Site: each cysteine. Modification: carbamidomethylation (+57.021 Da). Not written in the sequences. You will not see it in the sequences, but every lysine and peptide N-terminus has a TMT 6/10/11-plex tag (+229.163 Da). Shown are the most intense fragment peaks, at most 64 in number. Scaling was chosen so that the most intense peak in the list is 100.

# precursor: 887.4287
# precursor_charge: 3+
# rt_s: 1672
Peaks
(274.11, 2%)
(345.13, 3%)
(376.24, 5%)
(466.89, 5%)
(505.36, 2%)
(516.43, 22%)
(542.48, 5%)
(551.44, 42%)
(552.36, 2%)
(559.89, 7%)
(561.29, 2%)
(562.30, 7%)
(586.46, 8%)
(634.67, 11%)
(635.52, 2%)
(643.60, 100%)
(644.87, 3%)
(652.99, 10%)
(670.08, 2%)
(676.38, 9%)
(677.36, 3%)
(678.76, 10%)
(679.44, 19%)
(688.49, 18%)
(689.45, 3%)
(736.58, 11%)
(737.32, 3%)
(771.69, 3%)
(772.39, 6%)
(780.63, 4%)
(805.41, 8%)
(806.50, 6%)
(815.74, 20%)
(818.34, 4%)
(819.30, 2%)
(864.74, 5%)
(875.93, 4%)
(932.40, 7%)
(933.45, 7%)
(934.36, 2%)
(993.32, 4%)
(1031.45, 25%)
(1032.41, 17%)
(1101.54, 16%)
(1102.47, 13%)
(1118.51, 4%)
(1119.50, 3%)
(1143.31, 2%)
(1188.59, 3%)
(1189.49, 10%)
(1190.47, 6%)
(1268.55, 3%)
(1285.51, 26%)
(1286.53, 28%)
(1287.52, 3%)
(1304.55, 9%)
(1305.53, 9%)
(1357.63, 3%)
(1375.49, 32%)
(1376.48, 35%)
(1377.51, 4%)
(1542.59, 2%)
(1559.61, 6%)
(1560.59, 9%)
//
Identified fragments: 376.24 [y1] | 505.36 [y2] | 516.43 [b7++] | 551.44 [y8++] | 561.29 [b3] | 562.30 [y3] | 643.60 [y10++] | 652.99 [b10++] | 676.38 [y4] | 677.36 [y4 M+1] | 678.76 [y11++] | 688.49 [b11++] | 736.58 [y12++] | 805.41 [y5] | 815.74 [y14++] | 818.34 [b5] | 819.30 [b5 M+1] | 932.40 [b6] | 933.45 [y6] | 934.36 [y6 M+1] | 1031.45 [b7] | 1032.41 [b7 M+1] | 1101.54 [y8] | 1102.47 [y8 M+1] | 1118.51 [b8] | 1119.50 [b8 M+1] | 1188.59 [y9] | 1189.49 [b9] | 1190.47 [b9 M+1] | 1285.51 [y10] | 1286.53 [b10-H2O] | 1304.55 [b10] | 1305.53 [b10 M+1] | 1357.63 [b11-H2O] | 1375.49 [b11] | 1559.61 [b13]
Top hit: TDDQENVSADAPSPAQENGEK - very high
Mods: only the fixed ones
Bonds covered: 16 of 20
Protein match: Nuclear prelamin A recognition factor (NARF, Q9UHQ1)
Location: 17-37
Organism: Homo sapiens

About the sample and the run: The sample under study is from Homo sapiens. Experimental condition: run type: fraction series; strain: Jurkat; material: cells; health: T-cell acute lymphoblastic leukemia cell line; time: 4 hours; tmt channels: vehicle (DMSO) x3, ALV1 1 µM, ALV2 1 µM; fraction: 1. Protease for the digest: trypsin. Data were collected with CID fragmentation on Orbitrap Fusion Lumos. The fragment scans are low resolution (about ±0.5 m/z).